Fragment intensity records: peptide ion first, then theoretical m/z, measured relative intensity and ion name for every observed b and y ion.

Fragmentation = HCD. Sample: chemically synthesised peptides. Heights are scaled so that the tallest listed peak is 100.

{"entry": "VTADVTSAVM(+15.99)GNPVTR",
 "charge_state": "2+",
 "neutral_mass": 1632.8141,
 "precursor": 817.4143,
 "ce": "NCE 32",
 "MZ": [175.12, 201.12, 276.17, 387.19, 472.29, 486.26, 643.35, 745.37, 790.39, 889.46, 960.49, 1047.53, 1148.57, 1162.54, 1247.64, 1362.67, 1433.71],
 "height": [60.4, 75.2, 13.9, 61.2, 66.5, 20.6, 51.8, 8.8, 52.3, 50.2, 40.6, 59.3, 100.0, 16.5, 20.3, 19.4, 18.9],
 "assignment": ["y1", "b2", "y2", "b4", "y4", "b5", "y6", "b8", "y7", "y8", "y9", "y10", "y11", "b12", "y12", "y13", "y14"]}

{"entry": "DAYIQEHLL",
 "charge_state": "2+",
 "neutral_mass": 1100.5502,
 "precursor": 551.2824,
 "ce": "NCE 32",
 "MZ": [132.10, 187.07, 245.19, 350.13, 376.72, 382.24, 511.29, 639.35, 752.43, 915.49],
 "height": [32.1, 39.9, 28.4, 48.3, 15.1, 62.0, 29.2, 78.0, 100.0, 36.6],
 "assignment": ["y1", "b2", "y2", "b3", "y6^2", "y3", "y4", "y5", "y6", "y7"]}

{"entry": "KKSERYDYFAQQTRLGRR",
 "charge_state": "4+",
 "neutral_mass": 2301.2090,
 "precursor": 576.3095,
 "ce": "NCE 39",
 "MZ": [129.10, 175.12, 454.24, 507.80, 535.77, 543.32, 610.66, 616.85, 682.68, 698.38, 725.38, 837.43, 907.46, 980.00],
 "height": [100.0, 92.8, 5.3, 2.4, 3.7, 9.1, 4.3, 7.0, 40.0, 10.9, 40.8, 5.3, 6.6, 10.0],
 "assignment": ["b2^2", "y1", "b7^2", "y8^2", "b8^2", "y9^2", "y14^3", "y10^2", "y16^3", "y11^2", "y17^3", "y13^2", "b7", "y15^2"]}

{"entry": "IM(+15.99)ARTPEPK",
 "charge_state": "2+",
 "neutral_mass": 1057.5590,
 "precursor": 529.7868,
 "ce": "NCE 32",
 "MZ": [147.11, 244.17, 399.73, 408.21, 470.26, 589.31, 798.45, 815.41, 945.48],
 "height": [17.8, 100.0, 9.9, 4.1, 3.1, 3.1, 14.9, 56.0, 4.6],
 "assignment": ["y1", "y2", "y7^2", "b7^2", "y4", "b5", "y7", "b7", "y8"]}

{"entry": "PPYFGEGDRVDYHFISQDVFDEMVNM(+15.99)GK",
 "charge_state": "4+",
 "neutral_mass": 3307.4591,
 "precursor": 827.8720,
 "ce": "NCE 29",
 "MZ": [147.11, 195.11, 204.13, 351.17, 465.21, 511.90, 543.73, 560.92, 564.28, 598.61, 617.28, 627.62, 670.31, 695.32, 698.81, 708.65, 741.68, 767.34, 824.36, 840.88, 872.06, 897.42, 939.39, 1062.48, 1086.46, 1185.53, 1185.54, 1515.65],
 "height": [6.6, 3.7, 5.8, 4.1, 17.6, 12.1, 5.2, 14.9, 17.1, 7.5, 8.7, 5.4, 3.8, 16.7, 4.8, 100.0, 10.5, 24.8, 19.8, 20.3, 7.3, 14.4, 23.4, 20.5, 22.7, 7.2, 7.2, 4.5],
 "assignment": ["y1", "b2", "y2", "y3", "y4", "b13^3", "y9^2", "b14^3", "y5", "b15^3", "b11^2", "b16^3", "b17^3", "y6", "b12^2", "b18^3", "b19^3", "b13^2", "y7", "b14^2", "b22^3", "b15^2", "y8", "b18^2", "y9", "y10", "b20^2", "y13"]}

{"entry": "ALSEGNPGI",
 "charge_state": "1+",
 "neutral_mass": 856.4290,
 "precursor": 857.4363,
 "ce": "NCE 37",
 "MZ": [132.10, 185.13, 189.12, 272.16, 286.18, 400.22, 401.20, 457.24, 458.22, 572.27],
 "height": [1.1, 16.7, 5.5, 7.4, 100.0, 2.2, 1.1, 0.5, 2.8, 2.2],
 "assignment": ["y1", "b2", "y2", "b3", "y3", "y4", "b4", "y5", "b5", "b6"]}

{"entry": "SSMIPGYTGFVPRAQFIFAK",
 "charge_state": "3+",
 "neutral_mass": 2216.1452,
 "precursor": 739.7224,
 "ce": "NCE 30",
 "MZ": [147.11, 183.11, 218.15, 306.11, 365.22, 419.20, 478.30, 539.31, 690.89, 741.42, 753.43, 822.95, 824.47, 851.46, 899.99, 1077.62, 1380.78],
 "height": [10.9, 7.4, 9.6, 2.4, 9.3, 7.4, 2.4, 1.6, 5.4, 9.3, 2.7, 5.8, 3.0, 16.8, 100.0, 7.4, 3.4],
 "assignment": ["y1", "y3^2", "y2", "b3", "y3", "b4", "y4", "y9^2", "y12^2", "y13^2", "y6", "y14^2", "y7", "y15^2", "y16^2", "y9", "y12"]}

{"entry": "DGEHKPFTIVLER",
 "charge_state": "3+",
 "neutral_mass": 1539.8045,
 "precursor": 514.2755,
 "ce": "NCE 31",
 "MZ": [173.06, 175.12, 258.66, 302.10, 304.16, 315.20, 406.19, 417.25, 439.16, 456.71, 513.26, 516.31, 551.83, 567.25, 620.36, 629.40, 730.45, 811.37, 877.51, 912.42, 974.57, 1025.51],
 "height": [4.9, 15.2, 3.1, 1.5, 9.1, 1.1, 5.5, 53.7, 8.5, 9.7, 5.8, 100.0, 6.0, 12.0, 3.4, 39.7, 23.1, 5.8, 4.9, 7.8, 16.7, 4.5],
 "assignment": ["b2", "y1", "y4^2", "b3", "y2", "y5^2", "b7^2", "y3", "b4", "b8^2", "b9^2", "y4", "y9^2", "b5", "y10^2", "y5", "y6", "b7", "y7", "b8", "y8", "b9"]}

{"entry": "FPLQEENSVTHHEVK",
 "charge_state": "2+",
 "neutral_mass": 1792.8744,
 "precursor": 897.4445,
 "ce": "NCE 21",
 "MZ": [246.18, 375.22, 486.27, 512.28, 615.31, 649.34, 718.84, 744.36, 750.39, 774.86, 775.38, 823.91, 824.39, 936.49, 1044.50, 1145.55, 1282.61, 1308.62, 1419.67, 1436.68],
 "height": [9.2, 6.2, 11.3, 18.0, 7.3, 8.8, 17.6, 10.0, 15.9, 62.6, 39.2, 32.5, 100.0, 7.3, 7.7, 9.3, 17.6, 14.7, 10.1, 9.6],
 "assignment": ["y2", "y3", "b4", "y4", "b5", "y5", "y12^2", "b6", "y6", "b13^2", "y13^2", "y14^2", "b14^2", "y8", "b9", "b10", "b11", "y11", "b12", "y12"]}

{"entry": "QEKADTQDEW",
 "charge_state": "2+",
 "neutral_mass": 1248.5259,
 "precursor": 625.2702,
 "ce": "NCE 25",
 "MZ": [205.10, 258.11, 334.14, 386.20, 401.19, 449.17, 457.24, 458.70, 523.23, 572.27, 577.23, 673.32, 678.27, 793.30, 801.37, 864.34, 916.40, 992.43, 1045.44, 1121.47],
 "height": [100.0, 7.9, 11.6, 1.7, 2.1, 9.7, 3.5, 21.6, 39.6, 6.8, 4.6, 5.9, 4.9, 1.1, 13.1, 3.2, 27.1, 12.7, 62.0, 2.2],
 "assignment": ["y1", "b2", "y2", "b3", "b7^2", "y3", "b4", "b8^2", "b9^2", "b5", "y4", "b6", "y5", "y6", "b7", "y7", "b8", "y8", "b9", "y9"]}